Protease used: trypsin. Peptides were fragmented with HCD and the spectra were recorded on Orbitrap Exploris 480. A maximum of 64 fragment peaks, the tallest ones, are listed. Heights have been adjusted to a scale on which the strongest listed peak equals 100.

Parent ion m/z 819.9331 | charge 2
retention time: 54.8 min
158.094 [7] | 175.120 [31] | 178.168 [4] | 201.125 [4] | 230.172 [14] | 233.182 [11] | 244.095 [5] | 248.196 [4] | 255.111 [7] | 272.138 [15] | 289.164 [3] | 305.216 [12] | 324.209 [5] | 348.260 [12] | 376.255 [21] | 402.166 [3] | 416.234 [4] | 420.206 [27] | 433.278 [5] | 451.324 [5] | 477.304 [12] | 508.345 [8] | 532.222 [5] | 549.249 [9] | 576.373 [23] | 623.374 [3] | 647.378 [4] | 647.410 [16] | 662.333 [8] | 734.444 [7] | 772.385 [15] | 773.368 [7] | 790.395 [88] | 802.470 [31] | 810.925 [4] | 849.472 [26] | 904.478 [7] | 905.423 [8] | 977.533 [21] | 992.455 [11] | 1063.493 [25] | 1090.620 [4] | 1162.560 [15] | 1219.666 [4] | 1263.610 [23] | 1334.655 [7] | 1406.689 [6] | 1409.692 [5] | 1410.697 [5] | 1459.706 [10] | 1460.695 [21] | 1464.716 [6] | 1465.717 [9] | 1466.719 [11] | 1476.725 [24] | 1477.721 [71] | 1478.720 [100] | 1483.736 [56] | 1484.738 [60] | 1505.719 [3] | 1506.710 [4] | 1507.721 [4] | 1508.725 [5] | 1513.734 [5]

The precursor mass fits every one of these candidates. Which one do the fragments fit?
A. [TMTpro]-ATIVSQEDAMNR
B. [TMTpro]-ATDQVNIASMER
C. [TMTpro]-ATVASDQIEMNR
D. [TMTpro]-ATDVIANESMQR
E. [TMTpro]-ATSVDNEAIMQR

Option: C; peptide: [TMTpro]-ATVASDQIEMNR. Count of matched b and y ions: 9 for A, 6 for B, 20 for C, 6 for D and 6 for E.

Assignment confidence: secure, 99%
Labelled peaks: 175.120 is y1; 289.164 is y2; 420.206 is y3; 549.249 is y4; 662.333 is y5; 790.395 is y6; 905.423 is y7; 992.455 is y8; 1063.493 is y9; 1162.560 is y10; 1263.610 is y11; 376.255 is b1; 477.304 is b2; 576.373 is b3; 647.410 is b4; 734.444 is b5; 849.472 is b6; 977.533 is b7; 1090.620 is b8; 1219.666 is b9; 158.094 is y1-17; 272.138 is y2-17; 532.222 is y4-17; 772.385 is y6-18; 773.368 is y6-17; 348.260 is a1; 810.925 is precursor-18^2+; 201.125 is internal TV; 244.095 is internal DQ; 402.166 is internal ASDQ; 305.216 is whole tag